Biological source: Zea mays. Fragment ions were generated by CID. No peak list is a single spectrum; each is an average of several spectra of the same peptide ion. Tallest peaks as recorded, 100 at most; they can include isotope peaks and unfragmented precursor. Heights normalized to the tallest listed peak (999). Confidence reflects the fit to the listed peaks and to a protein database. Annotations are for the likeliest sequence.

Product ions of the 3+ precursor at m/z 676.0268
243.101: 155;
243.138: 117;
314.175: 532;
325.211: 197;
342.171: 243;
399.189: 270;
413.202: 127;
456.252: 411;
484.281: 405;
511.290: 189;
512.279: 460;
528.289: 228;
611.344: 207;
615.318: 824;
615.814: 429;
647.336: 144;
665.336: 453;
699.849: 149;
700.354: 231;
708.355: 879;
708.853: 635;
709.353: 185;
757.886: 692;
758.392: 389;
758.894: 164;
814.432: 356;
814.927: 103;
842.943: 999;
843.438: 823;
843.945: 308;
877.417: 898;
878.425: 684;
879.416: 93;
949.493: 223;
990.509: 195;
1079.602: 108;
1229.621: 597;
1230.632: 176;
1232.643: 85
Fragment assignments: y(4) at 528.289, y(5) +H at 665.336, y(7) +PD at 877.417, y(8) +L at 990.509, y(11) +PAA at 1229.621, y(11)(2+) at 615.318, y(12)(2+) +W at 708.355, y(13)(2+) +V at 757.886, y(14)(2+) +I at 814.432, y(15)(2+) +G at 842.943, y(18)(2+) +GGV at 949.493, b(4) at 243.101, b(5) +V at 342.171, b(6) +G at 399.189, b(7) +I at 512.279, b(8) +V at 611.344, y(12)-NH3(2+) at 699.849, a(5) at 314.175, a(7) at 484.281, int(GIVW) at 456.252, y(11)(2+) M+1 at 615.814, y(12)-NH3(2+) M+1 at 700.354, y(12)(2+) M+1 at 708.853, y(12)(2+) M+2 at 709.353, y(13)(2+) M+1 at 758.392, y(13)(2+) M+2 at 758.894, y(14)(2+) M+1 at 814.927, y(15)(2+) M+1 at 843.438, y(15)(2+) M+2 at 843.945, y(7) M+1 at 878.425, y(7) M+2 at 879.416, y(11) M+1 at 1230.632
Likeliest peptide: AGGGVGIVWPAALPDHPFHK, probability 0.99
Modified residues: none | Elemental formula: C96H140N26O23 | Calculated monoisotopic mass: 2025.0585 Da | Backbone bonds with an ion: 11 of 19